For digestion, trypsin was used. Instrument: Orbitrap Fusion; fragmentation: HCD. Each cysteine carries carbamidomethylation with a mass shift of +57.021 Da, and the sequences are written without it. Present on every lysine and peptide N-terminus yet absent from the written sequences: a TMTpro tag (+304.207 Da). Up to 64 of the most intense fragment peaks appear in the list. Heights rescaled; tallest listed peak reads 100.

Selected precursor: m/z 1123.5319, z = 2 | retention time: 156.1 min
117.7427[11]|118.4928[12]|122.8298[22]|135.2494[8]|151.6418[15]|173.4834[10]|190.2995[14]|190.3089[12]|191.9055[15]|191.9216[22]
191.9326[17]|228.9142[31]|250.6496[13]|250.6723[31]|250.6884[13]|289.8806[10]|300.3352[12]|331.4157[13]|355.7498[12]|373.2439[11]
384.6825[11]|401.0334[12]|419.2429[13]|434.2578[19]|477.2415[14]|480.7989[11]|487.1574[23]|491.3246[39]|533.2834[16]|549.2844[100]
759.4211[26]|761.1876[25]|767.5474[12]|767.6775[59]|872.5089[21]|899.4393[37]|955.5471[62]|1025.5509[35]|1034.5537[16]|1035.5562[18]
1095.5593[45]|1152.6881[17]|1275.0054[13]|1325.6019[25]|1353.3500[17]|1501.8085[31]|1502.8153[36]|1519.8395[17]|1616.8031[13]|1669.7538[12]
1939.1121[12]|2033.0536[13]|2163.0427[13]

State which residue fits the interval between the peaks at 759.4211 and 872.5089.
Subtraction gives 113.0878, which matches the residue mass of leucine or isoleucine (L/I) (113.0841).

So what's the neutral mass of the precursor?
It is 2245.049 Da, since (m/z − 1.00728) × 2 gives that value.

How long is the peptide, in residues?
Length: 16 residues.

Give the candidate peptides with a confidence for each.
#1 EDPLLT(+79.97)PVPAS(+79.97)ENPFR	almost certain

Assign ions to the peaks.
y3+: 419.2429
y4+: 533.2834
b1+: 434.2578
b2+: 549.2844
b4+: 759.4211
b5+: 872.5089
y8-H3PO4+: 899.4393
y10-H3PO4+: 1095.5593
b6-H3PO4+: 955.5471